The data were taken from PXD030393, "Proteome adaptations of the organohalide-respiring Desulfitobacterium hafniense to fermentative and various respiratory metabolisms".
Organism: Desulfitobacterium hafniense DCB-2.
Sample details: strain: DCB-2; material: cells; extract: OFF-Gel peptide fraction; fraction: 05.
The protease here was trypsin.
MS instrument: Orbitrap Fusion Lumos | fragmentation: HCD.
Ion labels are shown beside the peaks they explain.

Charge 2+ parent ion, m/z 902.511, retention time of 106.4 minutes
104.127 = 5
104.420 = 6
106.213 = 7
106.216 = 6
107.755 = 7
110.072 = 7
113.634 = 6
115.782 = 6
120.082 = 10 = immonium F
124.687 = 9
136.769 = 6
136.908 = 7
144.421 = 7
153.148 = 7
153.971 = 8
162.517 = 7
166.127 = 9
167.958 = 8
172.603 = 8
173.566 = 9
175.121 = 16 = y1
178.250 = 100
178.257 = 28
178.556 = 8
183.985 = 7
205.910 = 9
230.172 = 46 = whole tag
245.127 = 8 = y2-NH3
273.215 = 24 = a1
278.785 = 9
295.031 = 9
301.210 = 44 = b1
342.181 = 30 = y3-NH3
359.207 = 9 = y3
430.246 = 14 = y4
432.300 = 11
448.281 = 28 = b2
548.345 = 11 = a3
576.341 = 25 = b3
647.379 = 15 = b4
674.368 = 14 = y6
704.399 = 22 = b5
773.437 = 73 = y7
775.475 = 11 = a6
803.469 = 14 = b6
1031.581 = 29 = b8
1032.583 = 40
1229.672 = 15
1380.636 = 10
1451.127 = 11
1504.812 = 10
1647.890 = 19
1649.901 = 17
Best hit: (tmt)-AFQAGVIDVPFAPSR, 0.99
PTMs: a TMT 6/10/11-plex tag on the N-terminus
Monoisotopic mass: 1802.9882 Da
Matched intensity: 50%
From protein: Glutamate mutase epsilon subunit (glmE, Q24SG9)
Location: 398-412
Taxon: Desulfitobacterium hafniense
Neutral mass: 1803.007 Da
Residues the ladder does not order: I7-D8, P10-F11, P13-S14